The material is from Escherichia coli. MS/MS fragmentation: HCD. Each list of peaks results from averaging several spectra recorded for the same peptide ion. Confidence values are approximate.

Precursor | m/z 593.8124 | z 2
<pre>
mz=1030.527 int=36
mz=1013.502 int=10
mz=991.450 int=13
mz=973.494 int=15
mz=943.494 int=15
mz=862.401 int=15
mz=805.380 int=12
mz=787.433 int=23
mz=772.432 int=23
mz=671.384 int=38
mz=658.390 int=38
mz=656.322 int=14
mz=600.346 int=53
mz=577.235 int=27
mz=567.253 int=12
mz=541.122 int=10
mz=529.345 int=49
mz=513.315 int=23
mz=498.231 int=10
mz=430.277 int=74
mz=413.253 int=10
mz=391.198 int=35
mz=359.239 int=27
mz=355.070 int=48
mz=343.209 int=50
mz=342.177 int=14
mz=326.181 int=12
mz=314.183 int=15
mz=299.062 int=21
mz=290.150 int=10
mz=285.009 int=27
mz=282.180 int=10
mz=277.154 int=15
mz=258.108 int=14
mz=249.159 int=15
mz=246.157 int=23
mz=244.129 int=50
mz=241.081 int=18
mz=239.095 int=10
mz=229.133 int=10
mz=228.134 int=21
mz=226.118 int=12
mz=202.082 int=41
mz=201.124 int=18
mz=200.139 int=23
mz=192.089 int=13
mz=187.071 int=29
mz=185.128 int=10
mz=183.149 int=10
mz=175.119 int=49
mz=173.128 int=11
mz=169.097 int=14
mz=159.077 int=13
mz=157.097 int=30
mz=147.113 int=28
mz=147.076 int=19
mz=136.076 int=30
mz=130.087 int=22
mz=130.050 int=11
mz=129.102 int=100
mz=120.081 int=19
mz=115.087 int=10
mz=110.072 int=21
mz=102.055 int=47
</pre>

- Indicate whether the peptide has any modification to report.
  Yes, it is modified: carbamylation on the N-terminus.

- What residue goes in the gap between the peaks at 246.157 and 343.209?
  The two peaks differ by 97.052; this matches proline (P), residue mass 97.053.

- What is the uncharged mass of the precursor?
  Neutral mass: 1185.610 Da; formula: (m/z − 1.00728) × 2.

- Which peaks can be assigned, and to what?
  129.102: a(1); 600.346: y(6); 343.209: y(3); 244.129: b(2); 175.119: y(1); 671.384: y(7); 1030.527: y(11); 157.097: b(1); 246.157: y(2); 772.432: y(8); 513.315: y(5); 943.494: y(10); 226.118: b(2)-H2O; 326.181: y(3)-NH3; 1013.502: y(11)-NH3; 282.180: int LPA; 498.231: b(5)-H2O

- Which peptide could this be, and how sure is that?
  [Carbamyl]-LSGNTASGLPAR 0.99

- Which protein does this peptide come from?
  Molybdopterin molybdenumtransferase (moeA, P12281), residues 319 to 330.

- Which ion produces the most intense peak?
  The peak at m/z 129.102 comes from a(1), that is, the first residue (L), charge 1+, minus CO.

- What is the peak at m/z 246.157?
  That peak, m/z 246.157, is y(2): the last 2 residues (AR), charge 1+.